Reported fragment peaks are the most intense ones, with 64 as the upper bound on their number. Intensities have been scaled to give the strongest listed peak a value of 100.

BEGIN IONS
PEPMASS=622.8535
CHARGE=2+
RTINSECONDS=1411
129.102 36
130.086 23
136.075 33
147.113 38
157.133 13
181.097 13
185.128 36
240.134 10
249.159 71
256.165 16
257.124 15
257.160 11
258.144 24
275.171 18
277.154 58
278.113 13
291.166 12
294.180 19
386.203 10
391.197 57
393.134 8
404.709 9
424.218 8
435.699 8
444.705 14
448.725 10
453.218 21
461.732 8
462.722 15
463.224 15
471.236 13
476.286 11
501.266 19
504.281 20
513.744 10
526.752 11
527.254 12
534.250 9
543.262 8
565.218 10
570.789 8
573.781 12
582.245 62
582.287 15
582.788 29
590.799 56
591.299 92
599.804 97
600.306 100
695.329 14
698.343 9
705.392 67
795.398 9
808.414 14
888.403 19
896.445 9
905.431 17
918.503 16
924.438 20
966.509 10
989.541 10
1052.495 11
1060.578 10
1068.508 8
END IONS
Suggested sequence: IAAANVPAFVSGK [0.99]
Modifications: none | Calculated mass: 1243.6925 Da | Mass error: -0.0 ppm | Intensity explained: 19% | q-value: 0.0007 | Taxon: Escherichia coli | Observed mass: 1243.692 Da | Order taken from the database: I1-A2, N5-V6, P7-V10, S11-G12
Marked peaks: y1+ 147.113 | y3+ 291.166 | y7+ 705.392 | y9+ 918.503 | y10+ 989.541 | y11+ 1060.578 | b2+ 185.128 | b3+ 256.165 | y1-H2O+ 129.102 | y1-NH3+ 130.086 | b5-NH3+ 424.218 | a2+ 157.133

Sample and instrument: Sample organism: Escherichia coli. Proteolysis: trypsin. Recorded on Orbitrap Astral.